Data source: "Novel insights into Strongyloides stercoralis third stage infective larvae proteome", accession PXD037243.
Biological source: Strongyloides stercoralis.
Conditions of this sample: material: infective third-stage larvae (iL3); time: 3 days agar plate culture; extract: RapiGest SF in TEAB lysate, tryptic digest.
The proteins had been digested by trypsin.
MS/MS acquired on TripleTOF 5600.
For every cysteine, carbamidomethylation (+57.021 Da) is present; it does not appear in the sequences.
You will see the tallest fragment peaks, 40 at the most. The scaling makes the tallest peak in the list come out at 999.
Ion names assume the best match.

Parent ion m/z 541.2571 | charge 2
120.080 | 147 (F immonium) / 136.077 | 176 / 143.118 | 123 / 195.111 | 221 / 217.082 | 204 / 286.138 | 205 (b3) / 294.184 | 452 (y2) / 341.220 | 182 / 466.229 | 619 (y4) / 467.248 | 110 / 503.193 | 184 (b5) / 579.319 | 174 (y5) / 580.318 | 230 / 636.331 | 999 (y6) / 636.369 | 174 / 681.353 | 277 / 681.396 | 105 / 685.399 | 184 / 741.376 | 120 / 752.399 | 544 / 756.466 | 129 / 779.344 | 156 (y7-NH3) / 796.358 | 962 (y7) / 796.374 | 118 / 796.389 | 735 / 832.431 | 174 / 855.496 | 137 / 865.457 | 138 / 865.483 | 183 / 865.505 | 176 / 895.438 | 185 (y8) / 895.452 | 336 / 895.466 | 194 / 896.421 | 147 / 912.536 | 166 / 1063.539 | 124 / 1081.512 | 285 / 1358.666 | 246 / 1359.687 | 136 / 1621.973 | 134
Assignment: ADVCGIGDFK, 0.99
Molecular formula: C46H72N12O16S | Explained intensity: 40% | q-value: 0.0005 | Observed mass: 1080.500 Da